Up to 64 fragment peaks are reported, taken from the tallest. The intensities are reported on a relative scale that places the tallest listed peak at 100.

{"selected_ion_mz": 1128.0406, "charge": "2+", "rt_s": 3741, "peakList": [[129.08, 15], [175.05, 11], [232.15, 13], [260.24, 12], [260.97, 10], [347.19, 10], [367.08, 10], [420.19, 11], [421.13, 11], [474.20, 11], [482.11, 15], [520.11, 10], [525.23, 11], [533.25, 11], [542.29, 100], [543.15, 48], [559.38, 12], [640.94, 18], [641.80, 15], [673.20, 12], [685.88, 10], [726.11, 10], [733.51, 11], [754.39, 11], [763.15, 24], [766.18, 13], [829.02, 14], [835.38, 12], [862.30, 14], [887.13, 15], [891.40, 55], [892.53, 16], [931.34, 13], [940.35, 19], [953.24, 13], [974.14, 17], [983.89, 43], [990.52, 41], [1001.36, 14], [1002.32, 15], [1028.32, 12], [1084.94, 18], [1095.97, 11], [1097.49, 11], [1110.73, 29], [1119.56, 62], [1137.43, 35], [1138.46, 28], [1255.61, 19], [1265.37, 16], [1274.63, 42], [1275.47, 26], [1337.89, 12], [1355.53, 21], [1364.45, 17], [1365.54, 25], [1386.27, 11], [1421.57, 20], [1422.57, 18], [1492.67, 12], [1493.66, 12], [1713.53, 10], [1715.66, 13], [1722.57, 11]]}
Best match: STTKDDDAFHFVSYVPVNGR
Reliability: favoured
Next best: SSTKEDDAFHFVSYVPVNGR, outside chance
Measured neutral mass: 2254.067 Da
Peaks accounted for (first sequence): 175.05 = y1, 232.15 = y2, 542.29 = y5, 891.40 = y8, 990.52 = y9, 1137.43 = y10, 1274.63 = y11, 1421.57 = y12, 1492.67 = y13, 1722.57 = y15, 983.89 = y17++, 533.25 = b5, 763.15 = b7, 1265.37 = b11, 1364.45 = b12, 1713.53 = b15, 953.24 = a9, 543.15 = y5 M+1, 892.53 = y8 M+1, 1138.46 = y10 M+1, 1275.47 = y11 M+1, 1422.57 = y12 M+1, 1493.66 = y13 M+1

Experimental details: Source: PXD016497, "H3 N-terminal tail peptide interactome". Sample organism: Xenopus laevis. Sample conditions: material: egg extract; extract: biotinylated H3.3 N-terminal tail peptide pull-down, streptavidin beads. Digestion of the proteins employed trypsin. Spectra were acquired by HCD fragmentation; the instrument was Orbitrap Fusion. Fragment tolerance: 0.5 m/z.